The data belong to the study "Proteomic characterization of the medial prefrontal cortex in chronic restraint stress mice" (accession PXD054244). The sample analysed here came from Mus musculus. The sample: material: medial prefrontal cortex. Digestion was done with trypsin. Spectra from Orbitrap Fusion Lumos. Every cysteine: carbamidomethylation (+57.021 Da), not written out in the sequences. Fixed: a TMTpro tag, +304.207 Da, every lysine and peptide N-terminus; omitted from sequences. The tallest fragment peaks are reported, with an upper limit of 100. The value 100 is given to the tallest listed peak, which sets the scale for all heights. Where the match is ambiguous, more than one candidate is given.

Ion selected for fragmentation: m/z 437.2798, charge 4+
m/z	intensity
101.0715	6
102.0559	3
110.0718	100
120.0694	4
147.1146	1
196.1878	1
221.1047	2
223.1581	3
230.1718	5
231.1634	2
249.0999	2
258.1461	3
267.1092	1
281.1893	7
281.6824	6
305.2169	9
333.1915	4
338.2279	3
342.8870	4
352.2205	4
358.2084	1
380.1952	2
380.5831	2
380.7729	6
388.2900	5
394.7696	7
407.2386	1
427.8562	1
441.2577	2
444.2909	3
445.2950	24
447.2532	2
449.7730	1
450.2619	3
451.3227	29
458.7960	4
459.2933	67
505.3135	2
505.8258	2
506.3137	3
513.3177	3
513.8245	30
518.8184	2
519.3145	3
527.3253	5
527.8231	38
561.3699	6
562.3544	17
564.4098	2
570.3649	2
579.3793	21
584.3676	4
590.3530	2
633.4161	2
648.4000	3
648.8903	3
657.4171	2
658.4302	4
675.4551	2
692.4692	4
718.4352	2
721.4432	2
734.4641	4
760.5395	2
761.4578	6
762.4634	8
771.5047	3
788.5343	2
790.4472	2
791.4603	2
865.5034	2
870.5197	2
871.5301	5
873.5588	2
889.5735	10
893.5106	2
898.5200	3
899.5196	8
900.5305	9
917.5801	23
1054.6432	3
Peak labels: 451.3227 is y_1 +K, 579.3793 is y_2 +Q, 692.4692 is y_3 +I, 231.1634 is b_1^2 +R, 675.4551 is b_3 +LT, 338.2279 is b_3^2, 788.5343 is b_4 +L, 394.7696 is b_4^2, 917.5801 is b_5 +E, 459.2933 is b_5^2, 1054.6432 is b_6 +H, 527.8231 is b_6^2, 352.2205 is b_6^3, 584.3676 is b_7^2 +I, 648.4000 is b_8^2 +Q, 561.3699 is y_2-H2O, 562.3544 is y_2-NH3, 281.6824 is y_2-NH3^2, 527.3253 is y_6-H2O^2, 658.4302 is b_3-NH3, 771.5047 is b_4-NH3, 518.8184 is b_6-H2O^2, 519.3145 is b_6-NH3^2, 760.5395 is a_4, 873.5588 is p^2, 249.0999 is internal EH-H2O, 267.1092 is internal EH, 380.1952 is internal LEH, 101.0715 is imm(Q), 102.0559 is imm(E), 110.0718 is imm(H), 305.2169 is tag ion
Assignment: RLTLEHIQK
Estimated probability: 99%
Could also be: none found
Molecular formula: C66[13C]14H138N18[15N]4O20 | Theoretical neutral mass: 1745.0809 Da | Error: +5.3 ppm | Share of listed intensity explained: 65% | Cleavages seen: 7 of 8 | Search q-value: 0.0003